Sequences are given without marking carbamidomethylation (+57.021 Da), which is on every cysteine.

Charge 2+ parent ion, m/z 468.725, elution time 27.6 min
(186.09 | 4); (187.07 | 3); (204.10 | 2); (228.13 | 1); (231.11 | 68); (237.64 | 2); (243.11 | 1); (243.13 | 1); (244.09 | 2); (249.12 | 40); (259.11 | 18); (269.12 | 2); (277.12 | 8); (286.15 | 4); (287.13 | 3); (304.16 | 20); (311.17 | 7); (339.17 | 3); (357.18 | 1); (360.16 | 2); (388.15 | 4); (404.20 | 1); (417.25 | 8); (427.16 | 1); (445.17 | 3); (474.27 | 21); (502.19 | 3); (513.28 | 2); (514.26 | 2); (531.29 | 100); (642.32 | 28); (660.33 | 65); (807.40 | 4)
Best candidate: EFEGGLER
Conf.: very strong, 99%
PTMs: none
Molecular formula: C40H61N11O15
Calculated monoisotopic mass: 935.4349 Da
Intensity explained: 79%
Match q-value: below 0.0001
Organism: Chaetomium thermophilum
Measured neutral mass: 935.435 Da
Order not fixed by the main ion series: E7-R8
Peak identities:
(186.09 | 4) [none]; (187.07 | 3) [internal EG]; (204.10 | 2) [none]; (228.13 | 1) [internal GGL]; (231.11 | 68) [none]; (237.64 | 2) [y4^2]; (243.11 | 1) [none]; (243.13 | 1) [internal LE]; (244.09 | 2) [internal EGG]; (249.12 | 40) [a2]; (259.11 | 18) [b2-18]; (269.12 | 2) [none]; (277.12 | 8) [b2]; (286.15 | 4) [y2-18]; (287.13 | 3) [y2-17]; (304.16 | 20) [y2]; (311.17 | 7) [none]; (339.17 | 3) [none]; (357.18 | 1) [internal EGGL]; (360.16 | 2) [none]; (388.15 | 4) [b3-18]; (404.20 | 1) [y7^2]; (417.25 | 8) [y3]; (427.16 | 1) [none]; (445.17 | 3) [b4-18]; (474.27 | 21) [y4]; (502.19 | 3) [b5-18]; (513.28 | 2) [y5-18]; (514.26 | 2) [y5-17]; (531.29 | 100) [y5]; (642.32 | 28) [y6-18]; (660.33 | 65) [y6]; (807.40 | 4) [y7]

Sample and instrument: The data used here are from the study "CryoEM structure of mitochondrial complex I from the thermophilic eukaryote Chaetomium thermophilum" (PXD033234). organism=Thermochaetoides thermophila. Sample conditions: material: purified mitochondrial complex I. Proteins were subjected to digestion with trypsin. Instrument = Orbitrap Fusion Lumos; fragmentation = HCD.